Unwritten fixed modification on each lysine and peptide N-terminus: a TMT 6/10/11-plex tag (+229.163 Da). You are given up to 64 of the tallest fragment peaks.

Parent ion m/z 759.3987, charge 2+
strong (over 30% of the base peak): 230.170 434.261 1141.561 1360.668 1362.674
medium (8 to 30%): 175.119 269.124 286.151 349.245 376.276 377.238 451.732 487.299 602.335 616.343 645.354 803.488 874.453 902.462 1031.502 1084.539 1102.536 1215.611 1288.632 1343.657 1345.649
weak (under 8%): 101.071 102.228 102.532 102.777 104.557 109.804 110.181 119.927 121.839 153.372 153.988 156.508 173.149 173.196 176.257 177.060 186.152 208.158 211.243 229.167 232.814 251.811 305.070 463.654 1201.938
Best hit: FGPNQEEALQR 99%
Mass error: -0.6 ppm
Explained intensity: 56%
Protein: Ribosomal RNA processing 12 homolog (RRP12, A0A8C0RRM1)
Location: 966-976
Species: Canis lupus
Order taken from the database: P3-N4, Q5-E6
Fragment annotation: 230.170 -> intact tag, 1141.561 -> y10, 434.261 -> b2, 1102.536 -> b8, 175.119 -> y1, 377.238 -> b1, 487.299 -> y4, 1031.502 -> b7, 902.462 -> b6, 616.343 -> y5, 645.354 -> b4, 349.245 -> a1, 1215.611 -> b9, 286.151 -> y2-NH3, 1084.539 -> y9, 269.124 -> int GPN, 101.071 -> imm(Q)

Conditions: The biological material was derived from Canis lupus familiaris. The sample: strain: MDCK-II. Digested with trypsin. Acquisition was done on Orbitrap Fusion Lumos.